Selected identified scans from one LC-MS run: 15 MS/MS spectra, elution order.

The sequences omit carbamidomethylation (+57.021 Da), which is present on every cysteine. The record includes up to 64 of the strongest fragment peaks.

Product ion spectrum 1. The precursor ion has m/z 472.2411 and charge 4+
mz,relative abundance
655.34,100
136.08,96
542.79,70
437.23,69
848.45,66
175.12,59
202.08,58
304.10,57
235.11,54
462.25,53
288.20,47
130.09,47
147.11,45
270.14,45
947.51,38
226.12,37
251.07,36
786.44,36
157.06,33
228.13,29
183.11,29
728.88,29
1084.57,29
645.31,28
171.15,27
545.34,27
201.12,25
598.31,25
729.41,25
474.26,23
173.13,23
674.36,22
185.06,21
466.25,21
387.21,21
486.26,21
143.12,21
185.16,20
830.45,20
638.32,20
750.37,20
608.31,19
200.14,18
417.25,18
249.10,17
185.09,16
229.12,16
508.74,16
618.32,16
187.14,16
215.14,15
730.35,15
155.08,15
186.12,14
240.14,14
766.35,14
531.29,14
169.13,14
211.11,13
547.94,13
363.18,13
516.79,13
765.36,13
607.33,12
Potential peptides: {"SNLDFPQHVSTDKEIR": "99%"}
Explained intensity: 38%
Cleavages seen: 10 of 15
Neutral mass: 1884.935 Da
Assigned peaks: 655.34 -> y11^2, 542.79 -> y9^2, 437.23 -> y11^3, 848.45 -> y7, 175.12 -> y1, 202.08 -> b2, 288.20 -> y2, 947.51 -> y8, 728.88 -> y12^2, 1084.57 -> y9, 545.34 -> y4, 598.31 -> y10-NH3^2, 474.26 -> y8^2, 185.06 -> b2-NH3, 486.26 -> y12^3, 830.45 -> y7-H2O, 417.25 -> y3, 363.18 -> internal PQH

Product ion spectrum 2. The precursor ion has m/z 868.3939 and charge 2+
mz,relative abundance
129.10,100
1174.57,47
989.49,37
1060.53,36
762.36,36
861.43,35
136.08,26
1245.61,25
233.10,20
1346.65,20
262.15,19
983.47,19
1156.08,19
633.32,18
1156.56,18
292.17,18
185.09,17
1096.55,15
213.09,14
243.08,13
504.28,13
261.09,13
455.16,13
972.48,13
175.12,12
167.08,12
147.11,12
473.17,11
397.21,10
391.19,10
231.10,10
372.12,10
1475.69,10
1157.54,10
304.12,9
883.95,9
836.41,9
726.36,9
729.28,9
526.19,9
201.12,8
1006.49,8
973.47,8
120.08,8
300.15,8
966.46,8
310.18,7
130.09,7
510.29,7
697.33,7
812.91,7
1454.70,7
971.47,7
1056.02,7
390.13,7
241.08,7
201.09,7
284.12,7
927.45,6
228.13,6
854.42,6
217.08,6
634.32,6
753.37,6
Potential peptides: {"EMETANAQVEELESR": "99%"}
Explained intensity: 50%
Cleavages seen: 13 of 14
Protein match: Myosin motor domain-containing protein (pdam_00005731, A0A3M6UZZ8)
Protein positions: 1292-1306
Neutral mass: 1734.773 Da
Assigned peaks: 1174.57 -> y10, 989.49 -> y8, 1060.53 -> y9, 762.36 -> y6, 861.43 -> y7, 1245.61 -> y11, 233.10 -> a2, 1346.65 -> y12, 262.15 -> y2, 633.32 -> y5, 1156.56 -> y10-H2O, 213.09 -> internal ET-H2O, 243.08 -> b2-H2O, 504.28 -> y4, 261.09 -> b2, 175.12 -> y1, 473.17 -> b4-H2O, 391.19 -> y3, 231.10 -> internal ET, 372.12 -> b3-H2O, 1475.69 -> y13, 1157.54 -> y10-NH3, 971.47 -> y8-H2O, 390.13 -> b3, 228.13 -> internal QV, 217.08 -> internal ES
Likely also present: YKAEVASSPSKDEIIEQSELSYK [z=3] - 147.11 -> y1, 292.17 -> b2, 310.18 -> y2, 397.21 -> y3, 510.29 -> y4, 726.36 -> y6, 983.47 -> y8, 1096.55 -> y9

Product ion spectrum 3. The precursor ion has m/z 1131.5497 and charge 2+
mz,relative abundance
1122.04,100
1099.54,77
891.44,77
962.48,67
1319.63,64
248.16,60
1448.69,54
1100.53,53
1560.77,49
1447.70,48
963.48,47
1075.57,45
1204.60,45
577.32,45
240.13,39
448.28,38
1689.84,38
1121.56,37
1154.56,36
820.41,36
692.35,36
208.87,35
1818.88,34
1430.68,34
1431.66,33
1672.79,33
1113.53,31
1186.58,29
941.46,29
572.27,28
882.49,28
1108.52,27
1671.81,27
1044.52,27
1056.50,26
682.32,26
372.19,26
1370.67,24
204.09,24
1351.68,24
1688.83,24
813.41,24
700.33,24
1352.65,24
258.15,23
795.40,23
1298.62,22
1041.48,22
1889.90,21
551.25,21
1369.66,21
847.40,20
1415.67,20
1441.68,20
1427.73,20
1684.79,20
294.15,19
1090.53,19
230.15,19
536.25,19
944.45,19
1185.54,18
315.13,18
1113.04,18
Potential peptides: {"LFDKNNDGHISVEELGEAM[Oxidation]K": "90%"}
Explained intensity: 18%
Cleavages seen: 5 of 19
Neutral mass: 2261.085 Da
Assigned peaks: 1099.54 -> prec-CH4SO^2, 1204.60 -> y11-NH3, 1154.56 -> b10, 1108.52 -> y10, 1044.52 -> y10-CH4SO, 1351.68 -> y13-CH4SO, 1041.48 -> b9, 551.25 -> y5, 847.40 -> b7, 1415.67 -> y13, 294.15 -> y2, 1090.53 -> y10-H2O, 230.15 -> y2-CH4SO
Likely also present: EKNAEQLQDELAAQDESITK [z=2] - 248.16 -> y2, 258.15 -> b2, 372.19 -> b3, 448.28 -> y4, 572.27 -> b5, 577.32 -> y5, 692.35 -> y6, 700.33 -> b6, 813.41 -> b7, 820.41 -> y7, 891.44 -> y8, 941.46 -> b8, 962.48 -> y9, 1056.50 -> b9, 1075.57 -> y10, 1185.54 -> b10, 1298.62 -> b11, 1319.63 -> y12, 1369.66 -> b12, 1447.70 -> y13, 1560.77 -> y14, 1688.83 -> y15

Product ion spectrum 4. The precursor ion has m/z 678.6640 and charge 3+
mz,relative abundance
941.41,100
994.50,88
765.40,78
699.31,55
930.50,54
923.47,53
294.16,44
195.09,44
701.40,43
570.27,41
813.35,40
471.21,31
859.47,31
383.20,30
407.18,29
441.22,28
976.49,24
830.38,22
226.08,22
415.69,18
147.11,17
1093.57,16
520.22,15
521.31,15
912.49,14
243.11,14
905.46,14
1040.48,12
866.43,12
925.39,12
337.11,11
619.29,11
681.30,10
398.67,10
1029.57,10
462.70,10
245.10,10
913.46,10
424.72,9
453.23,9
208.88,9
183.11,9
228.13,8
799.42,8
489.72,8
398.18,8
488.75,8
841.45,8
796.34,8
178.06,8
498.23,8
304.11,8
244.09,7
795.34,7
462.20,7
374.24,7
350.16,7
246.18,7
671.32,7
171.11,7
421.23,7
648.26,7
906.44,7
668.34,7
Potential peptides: {"GHVFEENQVAGTPM[Oxidation]FQVK": "99%"}
Explained intensity: 86%
Cleavages seen: 15 of 17
Neutral mass: 2032.970 Da
Assigned peaks: 941.41 -> b8, 994.50 -> y9, 765.40 -> y6, 699.31 -> b6, 930.50 -> y9-CH4SO, 923.47 -> y8, 294.16 -> b3, 195.09 -> b2, 701.40 -> y6-CH4SO, 570.27 -> b5, 813.35 -> b7, 471.21 -> b8^2, 859.47 -> y8-CH4SO, 383.20 -> y6^2, 407.18 -> b7^2, 441.22 -> b4, 976.49 -> y9-H2O, 226.08 -> internal EN-H2O, 147.11 -> y1, 1093.57 -> y10, 520.22 -> internal PM[Oxidation]FQ, 521.31 -> y4, 243.11 -> internal NQ, 905.46 -> y8-H2O, 1040.48 -> b9, 619.29 -> internal PM[Oxidation]FQV, 681.30 -> b6-H2O, 398.67 -> b7-NH3^2, 1029.57 -> y10-CH4SO, 462.70 -> b8-NH3^2, 245.10 -> internal PM[Oxidation], 424.72 -> y7-H2O^2, 453.23 -> y8-H2O^2, 228.13 -> internal QV, 398.18 -> b7-H2O^2, 488.75 -> y9-H2O^2, 244.09 -> internal EN, 795.34 -> b7-H2O, 462.20 -> b8-H2O^2, 374.24 -> y3, 350.16 -> b6^2, 246.18 -> y2, 671.32 -> a6, 171.11 -> internal VA, 906.44 -> y8-NH3, 668.34 -> y5

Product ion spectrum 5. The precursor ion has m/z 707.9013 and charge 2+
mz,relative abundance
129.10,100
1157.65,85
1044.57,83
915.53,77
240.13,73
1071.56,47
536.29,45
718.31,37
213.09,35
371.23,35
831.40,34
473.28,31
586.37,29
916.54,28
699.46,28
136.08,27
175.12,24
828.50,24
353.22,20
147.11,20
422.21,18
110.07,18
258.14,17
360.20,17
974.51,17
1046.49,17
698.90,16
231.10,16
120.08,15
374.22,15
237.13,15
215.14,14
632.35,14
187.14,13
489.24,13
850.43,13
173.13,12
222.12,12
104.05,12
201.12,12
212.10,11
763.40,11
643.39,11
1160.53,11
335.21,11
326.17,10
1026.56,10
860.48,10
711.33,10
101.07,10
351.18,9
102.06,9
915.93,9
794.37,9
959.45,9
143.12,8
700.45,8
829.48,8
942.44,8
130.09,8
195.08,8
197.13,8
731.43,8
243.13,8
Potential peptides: {"EKLESELILANR": "99%"}
Explained intensity: 41%
Cleavages seen: 8 of 11
Protein match: Rootletin-like coiled-coil domain-containing protein (pdam_00009995, A0A3M6V0K0)
Protein positions: 836-847
Neutral mass: 1413.788 Da
Assigned peaks: 1157.65 -> y10, 1044.57 -> y9, 915.53 -> y8, 240.13 -> b2-H2O, 371.23 -> b3, 473.28 -> y4, 586.37 -> y5, 175.12 -> y1, 828.50 -> y7, 353.22 -> b3-H2O, 258.14 -> b2, 360.20 -> y3, 698.90 -> prec-H2O^2, 215.14 -> internal LE-CO, 1026.56 -> y9-H2O, 102.06 -> a1, 243.13 -> internal LE
Likely also present: VHNAPIMSLNSQLNDDAQR [z=3] - 237.13 -> b2, 351.18 -> b3, 374.22 -> y3, 422.21 -> b4, 489.24 -> y4, 632.35 -> b6, 718.31 -> y6, 831.40 -> y7, 850.43 -> b8, 959.45 -> y8, 1046.49 -> y9, 1160.53 -> y10

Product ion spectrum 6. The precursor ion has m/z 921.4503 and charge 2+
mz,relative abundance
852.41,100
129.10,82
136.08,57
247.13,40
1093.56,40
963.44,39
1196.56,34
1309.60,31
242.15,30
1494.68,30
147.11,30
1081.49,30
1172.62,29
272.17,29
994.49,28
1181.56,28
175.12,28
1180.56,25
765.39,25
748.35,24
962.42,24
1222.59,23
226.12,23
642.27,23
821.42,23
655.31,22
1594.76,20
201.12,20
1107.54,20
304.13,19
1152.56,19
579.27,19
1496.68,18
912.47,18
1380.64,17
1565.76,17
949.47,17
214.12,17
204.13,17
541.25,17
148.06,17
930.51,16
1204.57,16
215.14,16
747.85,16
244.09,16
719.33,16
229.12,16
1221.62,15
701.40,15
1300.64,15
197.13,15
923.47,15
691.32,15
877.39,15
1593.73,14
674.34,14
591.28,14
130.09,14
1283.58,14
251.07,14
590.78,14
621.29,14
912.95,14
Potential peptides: {"LQDTYQIQPSSFTEGK": "90%"}
Explained intensity: 31%
Cleavages seen: 6 of 15
Neutral mass: 1840.886 Da
Assigned peaks: 852.41 -> y8, 129.10 -> y1-H2O, 136.08 -> imm. Y, 1093.56 -> y10, 963.44 -> y9-NH3, 242.15 -> b2, 147.11 -> y1, 204.13 -> y2, 1204.57 -> y11-NH3, 1221.62 -> y11, 130.09 -> y1-NH3, 621.29 -> b5, 912.95 -> prec-NH3^2

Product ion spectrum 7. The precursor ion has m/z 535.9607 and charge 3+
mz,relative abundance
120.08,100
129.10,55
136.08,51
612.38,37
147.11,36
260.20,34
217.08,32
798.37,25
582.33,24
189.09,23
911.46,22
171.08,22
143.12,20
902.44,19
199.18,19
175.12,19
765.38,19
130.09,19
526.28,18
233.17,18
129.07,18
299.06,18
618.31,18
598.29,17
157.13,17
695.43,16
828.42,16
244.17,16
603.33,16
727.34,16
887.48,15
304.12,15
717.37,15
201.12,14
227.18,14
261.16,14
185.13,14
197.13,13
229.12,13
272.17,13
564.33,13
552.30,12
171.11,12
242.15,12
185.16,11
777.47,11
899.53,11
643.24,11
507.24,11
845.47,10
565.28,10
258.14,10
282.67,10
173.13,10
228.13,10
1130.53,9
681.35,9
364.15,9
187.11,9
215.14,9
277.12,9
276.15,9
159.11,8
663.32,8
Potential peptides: {"RIPQSILAEYYPR": "99%"}
Explained intensity: 19%
Cleavages seen: 7 of 12
Neutral mass: 1604.860 Da
Assigned peaks: 136.08 -> imm. Y, 798.37 -> y6, 582.33 -> b5, 911.46 -> y7, 175.12 -> y1, 598.29 -> y4, 695.43 -> b6, 727.34 -> y5, 272.17 -> y2, 564.33 -> b5-H2O, 282.67 -> b5-H2O^2
Likely also present: TDFLVQHFGEGDLK [z=3] - 147.11 -> y1, 217.08 -> b2, 260.20 -> y2, 364.15 -> b3, 618.31 -> y6, 765.38 -> y7, 902.44 -> y8

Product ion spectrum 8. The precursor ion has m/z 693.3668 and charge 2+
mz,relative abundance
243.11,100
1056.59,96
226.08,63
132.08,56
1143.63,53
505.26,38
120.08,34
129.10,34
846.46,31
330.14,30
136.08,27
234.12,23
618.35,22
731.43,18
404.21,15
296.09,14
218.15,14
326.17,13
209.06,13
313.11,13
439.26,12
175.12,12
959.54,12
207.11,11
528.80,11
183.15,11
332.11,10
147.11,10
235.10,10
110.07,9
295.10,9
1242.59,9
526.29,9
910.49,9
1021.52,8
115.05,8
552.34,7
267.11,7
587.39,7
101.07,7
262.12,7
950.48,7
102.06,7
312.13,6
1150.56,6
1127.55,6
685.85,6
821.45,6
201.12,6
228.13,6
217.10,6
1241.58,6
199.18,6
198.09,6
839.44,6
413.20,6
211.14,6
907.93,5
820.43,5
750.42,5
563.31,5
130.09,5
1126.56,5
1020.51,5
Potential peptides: {"NQSPIDLITGEAK": "99%"}
Explained intensity: 63%
Cleavages seen: 10 of 12
Neutral mass: 1384.719 Da
Assigned peaks: 243.11 -> b2, 1056.59 -> y10, 226.08 -> b2-NH3, 1143.63 -> y11, 505.26 -> y5, 129.10 -> y1-H2O, 846.46 -> y8, 330.14 -> b3, 618.35 -> y6, 731.43 -> y7, 404.21 -> y4, 218.15 -> y2, 326.17 -> internal PID, 313.11 -> b3-NH3, 439.26 -> internal PIDL, 959.54 -> y9, 528.80 -> y10^2, 183.15 -> internal PI-CO, 147.11 -> y1, 552.34 -> internal PIDLI, 101.07 -> imm. Q, 102.06 -> imm. E, 312.13 -> b3-H2O, 201.12 -> y2-NH3, 413.20 -> internal SPID, 211.14 -> internal PI, 563.31 -> y11-H2O^2, 130.09 -> y1-NH3

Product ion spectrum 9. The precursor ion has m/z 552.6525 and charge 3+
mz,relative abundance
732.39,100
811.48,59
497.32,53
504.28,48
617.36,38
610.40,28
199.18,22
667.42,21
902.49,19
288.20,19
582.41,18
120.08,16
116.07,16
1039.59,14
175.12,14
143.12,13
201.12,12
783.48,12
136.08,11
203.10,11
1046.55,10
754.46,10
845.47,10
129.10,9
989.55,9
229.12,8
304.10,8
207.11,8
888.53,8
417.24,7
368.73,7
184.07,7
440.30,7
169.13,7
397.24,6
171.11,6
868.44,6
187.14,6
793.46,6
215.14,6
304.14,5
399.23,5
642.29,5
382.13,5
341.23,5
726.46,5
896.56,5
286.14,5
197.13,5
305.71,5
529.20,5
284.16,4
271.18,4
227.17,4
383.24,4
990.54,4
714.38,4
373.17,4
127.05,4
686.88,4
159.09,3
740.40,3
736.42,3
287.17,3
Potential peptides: {"RIAVGIGSGIDISELR": "99%"}
Explained intensity: 73%
Cleavages seen: 13 of 15
Protein match: VWFA domain-containing protein (PMEA_00009234, A0AAU9WQ06)
Protein positions: 763-778
Neutral mass: 1654.936 Da
Assigned peaks: 732.39 -> y6, 811.48 -> b9, 497.32 -> b5, 504.28 -> y4, 617.36 -> y5, 610.40 -> b6, 667.42 -> b7, 902.49 -> y8, 288.20 -> y2, 582.41 -> a6, 1039.59 -> b11, 175.12 -> y1, 143.12 -> internal AV-CO, 201.12 -> internal IS, 783.48 -> a9, 1046.55 -> y10, 754.46 -> b8, 845.47 -> y7, 229.12 -> internal ID, 417.24 -> y3, 368.73 -> b8-H2O^2, 440.30 -> b4, 397.24 -> b9-H2O^2, 171.11 -> internal AV, 793.46 -> b9-H2O, 399.23 -> internal GIDI, 341.23 -> b3, 726.46 -> a8, 286.14 -> internal GID, 305.71 -> b6^2, 271.18 -> y2-NH3, 714.38 -> y6-H2O, 373.17 -> internal SGID

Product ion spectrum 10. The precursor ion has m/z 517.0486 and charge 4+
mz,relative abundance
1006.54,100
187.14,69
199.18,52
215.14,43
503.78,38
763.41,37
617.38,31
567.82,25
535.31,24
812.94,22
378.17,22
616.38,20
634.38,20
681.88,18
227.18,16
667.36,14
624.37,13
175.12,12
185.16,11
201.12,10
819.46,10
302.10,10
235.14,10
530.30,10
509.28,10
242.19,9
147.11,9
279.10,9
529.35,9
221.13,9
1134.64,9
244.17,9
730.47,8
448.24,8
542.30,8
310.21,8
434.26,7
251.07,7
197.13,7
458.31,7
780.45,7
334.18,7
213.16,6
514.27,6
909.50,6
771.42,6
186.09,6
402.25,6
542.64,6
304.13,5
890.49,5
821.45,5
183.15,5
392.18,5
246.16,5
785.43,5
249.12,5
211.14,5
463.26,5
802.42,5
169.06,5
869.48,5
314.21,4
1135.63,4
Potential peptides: {"LLTLVYDIKPELHQNLR": "99%"}
Explained intensity: 67%
Cleavages seen: 14 of 16
Neutral mass: 2064.165 Da
Assigned peaks: 1006.54 -> y8, 187.14 -> internal LT-CO, 199.18 -> a2, 215.14 -> internal LT, 503.78 -> y8^2, 763.41 -> y12^2, 567.82 -> y9^2, 812.94 -> y13^2, 378.17 -> internal VYD, 681.88 -> y11^2, 227.18 -> b2, 667.36 -> y5, 624.37 -> y10^2, 175.12 -> y1, 185.16 -> internal LV-CO, 530.30 -> y4, 509.28 -> y12^3, 242.19 -> internal IK, 279.10 -> internal YD, 1134.64 -> y9, 542.30 -> y13^3, 310.21 -> b3-H2O, 197.13 -> internal LT-H2O, 780.45 -> y6, 334.18 -> y5^2, 213.16 -> internal LV, 909.50 -> y7, 402.25 -> y3, 392.18 -> internal YDI, 869.48 -> y14^2, 314.21 -> internal TLV

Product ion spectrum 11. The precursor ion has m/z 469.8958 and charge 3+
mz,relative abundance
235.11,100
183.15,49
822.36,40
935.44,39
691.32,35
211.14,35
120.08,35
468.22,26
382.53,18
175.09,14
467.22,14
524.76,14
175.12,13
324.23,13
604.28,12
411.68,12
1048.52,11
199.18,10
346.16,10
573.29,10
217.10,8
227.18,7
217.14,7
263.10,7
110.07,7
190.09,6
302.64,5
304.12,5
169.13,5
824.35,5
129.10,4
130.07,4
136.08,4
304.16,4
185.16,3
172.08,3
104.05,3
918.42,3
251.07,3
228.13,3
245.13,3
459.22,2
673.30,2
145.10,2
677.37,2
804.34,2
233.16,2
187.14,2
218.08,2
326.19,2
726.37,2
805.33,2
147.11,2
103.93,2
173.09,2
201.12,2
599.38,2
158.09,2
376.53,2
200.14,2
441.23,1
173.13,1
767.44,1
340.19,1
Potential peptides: {"DFPLLMSHYER": "99%"}
Explained intensity: 86%
Cleavages seen: 9 of 10
Neutral mass: 1406.666 Da
Assigned peaks: 235.11 -> a2, 183.15 -> internal PL-CO, 822.36 -> y6, 935.44 -> y7, 691.32 -> y5, 211.14 -> internal PL, 120.08 -> imm. F, 468.22 -> y7^2, 382.53 -> y9^3, 467.22 -> y3, 524.76 -> y8^2, 175.12 -> y1, 324.23 -> internal PLL, 604.28 -> y4, 411.68 -> y6^2, 1048.52 -> y8, 199.18 -> internal LL-CO, 346.16 -> y5^2, 573.29 -> y9^2, 227.18 -> internal LL, 217.14 -> internal LM-CO, 263.10 -> b2, 110.07 -> imm. H, 302.64 -> y4^2, 136.08 -> imm. Y, 304.16 -> y2, 104.05 -> imm. M, 918.42 -> y7-NH3, 245.13 -> internal LM, 459.22 -> y7-H2O^2, 673.30 -> y5-H2O, 804.34 -> y6-H2O, 805.33 -> y6-NH3, 158.09 -> y1-NH3

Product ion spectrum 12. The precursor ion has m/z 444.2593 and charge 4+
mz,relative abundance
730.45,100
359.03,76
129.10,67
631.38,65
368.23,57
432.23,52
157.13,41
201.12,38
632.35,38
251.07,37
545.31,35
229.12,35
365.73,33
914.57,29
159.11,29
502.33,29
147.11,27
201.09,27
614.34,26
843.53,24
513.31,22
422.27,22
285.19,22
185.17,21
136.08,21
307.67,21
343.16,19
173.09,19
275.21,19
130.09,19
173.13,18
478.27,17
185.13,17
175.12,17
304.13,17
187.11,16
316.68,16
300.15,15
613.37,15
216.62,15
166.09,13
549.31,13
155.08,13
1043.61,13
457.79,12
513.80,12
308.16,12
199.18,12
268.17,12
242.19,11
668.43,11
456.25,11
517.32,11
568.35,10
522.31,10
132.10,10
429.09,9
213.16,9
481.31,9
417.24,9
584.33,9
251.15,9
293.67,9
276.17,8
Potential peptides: {"KGVM[Oxidation]LSVEAIVENLKK": "99%"}
Explained intensity: 80%
Cleavages seen: 13 of 15
Neutral mass: 1773.008 Da
Assigned peaks: 730.45 -> y6, 129.10 -> y1-H2O, 631.38 -> y5, 368.23 -> b4-CH4SO, 432.23 -> b4, 157.13 -> internal AI-CO, 201.12 -> internal LS, 632.35 -> b6, 545.31 -> b5, 229.12 -> internal VE, 365.73 -> y6^2, 914.57 -> y8, 159.11 -> internal SV-CO, 502.33 -> y4, 147.11 -> y1, 201.09 -> internal EA, 614.34 -> b6-H2O, 843.53 -> y7, 513.31 -> y9-H2O^2, 422.27 -> y7^2, 285.19 -> b3, 185.17 -> internal IV-CO, 307.67 -> b6-H2O^2, 343.16 -> internal VEN, 173.09 -> internal EA-CO, 275.21 -> y2, 130.09 -> y1-NH3, 173.13 -> internal LS-CO, 185.13 -> internal AI, 304.13 -> internal GVM[Oxidation], 187.11 -> internal SV, 316.68 -> b6^2, 300.15 -> internal VEA, 613.37 -> y5-H2O, 216.62 -> b4^2, 549.31 -> y15^3, 1043.61 -> y9, 457.79 -> y8^2, 513.80 -> y9-NH3^2, 308.16 -> b6-NH3^2, 268.17 -> b3-NH3, 242.19 -> internal LK, 456.25 -> internal IVEN, 522.31 -> y9^2, 213.16 -> internal IV, 481.31 -> b5-CH4SO

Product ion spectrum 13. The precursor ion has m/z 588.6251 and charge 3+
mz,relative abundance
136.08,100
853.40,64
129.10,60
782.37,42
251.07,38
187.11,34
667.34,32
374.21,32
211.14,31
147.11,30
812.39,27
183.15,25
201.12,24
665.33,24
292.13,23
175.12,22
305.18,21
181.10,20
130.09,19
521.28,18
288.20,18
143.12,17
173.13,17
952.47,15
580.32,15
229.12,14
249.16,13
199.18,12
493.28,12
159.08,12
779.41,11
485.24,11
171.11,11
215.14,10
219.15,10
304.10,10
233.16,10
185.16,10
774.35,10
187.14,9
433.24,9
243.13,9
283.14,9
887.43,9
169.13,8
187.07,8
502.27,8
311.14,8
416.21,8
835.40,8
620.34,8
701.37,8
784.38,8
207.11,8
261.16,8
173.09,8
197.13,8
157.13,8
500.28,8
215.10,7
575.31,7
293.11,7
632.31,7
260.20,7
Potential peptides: {"YQPLYFVADSFQSAK": "99%"}
Explained intensity: 63%
Cleavages seen: 10 of 14
Protein match: phenylalanine 4-monooxygenase (PMEA_00009840, A0AAU9WQJ1)
Protein positions: 395-409
Neutral mass: 1762.853 Da
Assigned peaks: 136.08 -> imm. Y, 853.40 -> y8, 129.10 -> y1-H2O, 782.37 -> y7, 667.34 -> y6, 374.21 -> internal PLY, 211.14 -> internal PL, 147.11 -> y1, 812.39 -> b6, 183.15 -> internal PL-CO, 201.12 -> y2-NH3, 665.33 -> b5, 292.13 -> b2, 305.18 -> y3, 130.09 -> y1-NH3, 521.28 -> internal PLYF, 143.12 -> internal VA-CO, 952.47 -> y9, 159.08 -> internal SA, 485.24 -> b4-NH3, 171.11 -> internal VA, 433.24 -> y4, 283.14 -> internal YF-CO, 187.07 -> internal AD, 502.27 -> b4, 311.14 -> internal YF, 416.21 -> y4-NH3, 835.40 -> y8-H2O, 620.34 -> internal PLYFV

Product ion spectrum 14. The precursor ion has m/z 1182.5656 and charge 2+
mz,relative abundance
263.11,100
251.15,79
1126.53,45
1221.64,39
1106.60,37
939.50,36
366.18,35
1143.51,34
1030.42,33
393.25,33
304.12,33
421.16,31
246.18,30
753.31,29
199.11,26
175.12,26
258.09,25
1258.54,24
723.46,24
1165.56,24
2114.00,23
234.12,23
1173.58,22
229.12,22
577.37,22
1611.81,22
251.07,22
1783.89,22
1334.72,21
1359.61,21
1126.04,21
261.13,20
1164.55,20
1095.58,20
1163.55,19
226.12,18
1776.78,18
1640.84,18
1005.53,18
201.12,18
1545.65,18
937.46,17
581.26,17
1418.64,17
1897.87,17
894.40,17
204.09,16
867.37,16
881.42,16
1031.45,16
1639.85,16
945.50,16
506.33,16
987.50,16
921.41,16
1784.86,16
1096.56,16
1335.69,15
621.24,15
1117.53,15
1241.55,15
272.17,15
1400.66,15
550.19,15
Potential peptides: {"LHDTNGDNYLDTGELEALFVK": "99%"}
Explained intensity: 46%
Cleavages seen: 15 of 20
Neutral mass: 2363.117 Da
Assigned peaks: 251.15 -> b2, 1221.64 -> y11, 1106.60 -> y10, 366.18 -> b3, 1143.51 -> b10, 1030.42 -> b9, 393.25 -> y3, 246.18 -> y2, 753.31 -> b7, 1258.54 -> b11, 2114.00 -> y19, 1173.58 -> prec-H2O^2, 229.12 -> internal LD, 577.37 -> y5, 1611.81 -> y14, 1783.89 -> y16, 1334.72 -> y12, 1359.61 -> b12, 1126.04 -> y20^2, 201.12 -> internal LD-CO, 1545.65 -> b14, 581.26 -> b5, 894.40 -> b16^2, 867.37 -> b8, 506.33 -> y4, 921.41 -> b17-NH3^2, 1117.53 -> y20-NH3^2

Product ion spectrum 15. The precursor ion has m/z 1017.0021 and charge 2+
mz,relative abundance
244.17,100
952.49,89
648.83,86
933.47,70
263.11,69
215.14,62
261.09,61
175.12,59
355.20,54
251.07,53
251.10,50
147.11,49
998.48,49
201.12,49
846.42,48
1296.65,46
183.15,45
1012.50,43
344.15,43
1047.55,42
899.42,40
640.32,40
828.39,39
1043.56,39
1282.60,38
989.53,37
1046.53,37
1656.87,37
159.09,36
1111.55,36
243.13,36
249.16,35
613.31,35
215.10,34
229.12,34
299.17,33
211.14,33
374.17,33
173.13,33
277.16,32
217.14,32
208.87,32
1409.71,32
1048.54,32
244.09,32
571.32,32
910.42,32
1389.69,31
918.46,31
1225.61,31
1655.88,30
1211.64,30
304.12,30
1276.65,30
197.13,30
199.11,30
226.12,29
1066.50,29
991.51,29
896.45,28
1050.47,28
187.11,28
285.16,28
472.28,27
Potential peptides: {"ALKNNENDIVNAIMELTM": "90%"}
Explained intensity: 19%
Cleavages seen: 7 of 17
Neutral mass: 2031.990 Da
Assigned peaks: 648.83 -> b12^2, 933.47 -> b17-H2O^2, 251.10 -> y2, 1296.65 -> b12, 1012.50 -> b9, 899.42 -> b8, 640.32 -> b12-NH3^2, 1111.55 -> b10, 613.31 -> b11^2, 1409.71 -> b13, 1225.61 -> b11

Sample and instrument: The biological source of the sample is Pocillopora acuta. The study asks which coral proteins change at the onset of metamorphosis, from swimming planula to the metamorphosis-committed settler (stage 4). Pools of larvae from distinct brooding Pocillopora acuta parent colonies were sampled at both stages to consider maternal carry-over effects. Sample conditions: material: whole larvae (pool of 10); time: planula larva. The peptides come from proteins digested with trypsin. These are HCD spectra acquired on Q Exactive HF.